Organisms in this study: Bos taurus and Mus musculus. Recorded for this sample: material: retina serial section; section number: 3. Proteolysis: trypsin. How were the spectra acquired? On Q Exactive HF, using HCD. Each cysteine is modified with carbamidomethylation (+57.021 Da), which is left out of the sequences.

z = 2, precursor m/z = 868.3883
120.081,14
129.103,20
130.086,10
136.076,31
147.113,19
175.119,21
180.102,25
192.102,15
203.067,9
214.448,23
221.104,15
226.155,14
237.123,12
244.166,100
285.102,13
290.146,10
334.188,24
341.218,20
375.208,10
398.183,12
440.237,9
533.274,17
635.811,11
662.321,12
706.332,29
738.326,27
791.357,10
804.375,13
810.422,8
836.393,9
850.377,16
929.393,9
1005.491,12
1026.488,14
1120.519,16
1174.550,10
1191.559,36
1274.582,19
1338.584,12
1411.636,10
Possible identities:
1. LM(ox)HM(ox)ADTIEEGTMPK | 99%
Error: -0.4 ppm | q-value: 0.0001 | Order not shown by the fragments: L1-M2, T7-I8, G11-T12
What each peak is: y1 (147.113), y2 (244.166), y3 (375.208), y5 (533.274), y6 (662.321), y7 (791.357), y9 (1005.491), y10 (1120.519), y11 (1191.559), y12 (1338.584), y13++ (738.326), b3 (398.183), y1-H2O (129.103), y1-NH3 (130.086), y2-H2O (226.155), y11-NH3 (1174.550), y13-CH4SO++ (706.332), b3-CH4SO (334.188), p-CH4SO++ (836.393), int(M(ox)H) (285.102)